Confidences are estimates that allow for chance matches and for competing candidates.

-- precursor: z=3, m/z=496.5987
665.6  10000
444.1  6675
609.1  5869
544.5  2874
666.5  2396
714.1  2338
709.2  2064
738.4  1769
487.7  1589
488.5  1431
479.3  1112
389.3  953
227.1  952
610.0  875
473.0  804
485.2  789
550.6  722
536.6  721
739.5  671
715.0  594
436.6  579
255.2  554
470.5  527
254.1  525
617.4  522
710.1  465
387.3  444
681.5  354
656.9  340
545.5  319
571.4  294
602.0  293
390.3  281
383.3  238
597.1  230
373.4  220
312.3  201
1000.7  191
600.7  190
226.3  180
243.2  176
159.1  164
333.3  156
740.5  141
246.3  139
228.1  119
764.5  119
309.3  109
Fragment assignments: 254.1 (b3-H2O) | 383.3 (b4-H2O) | 387.3 (y6++) | 389.3 (y3) | 390.3 (y3 M+1) | 436.6 (b8++) | 444.1 (y7++ or y11+++) | 473.0 (y12+++) | 487.7 (y8++) | 544.5 (y9++) | 550.6 (b10++) | 609.1 (y10++) | 617.4 (y5) | 665.6 (y11++) | 709.2 (y12++) | 1000.7 (b9)
Candidate peptides:
  ASLENSLREVE[Methyl]AR 90%
Precursor error: +0.2 ppm; Share of listed intensity explained: 64%; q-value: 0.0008; From protein: Keratin, type I cytoskeletal 18 (KRT18, P05783); Order taken from the database: S6-L7, E11-R13

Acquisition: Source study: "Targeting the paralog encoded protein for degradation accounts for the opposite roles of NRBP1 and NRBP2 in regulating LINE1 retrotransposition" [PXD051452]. The sample originates from Homo sapiens. Conditions of this sample: strain: MCF-7; material: cells; extract: immunoprecipitate, in-gel trypsin digest. The peptides result from digestion with trypsin. Fragment m/z values are accurate only to about 0.5.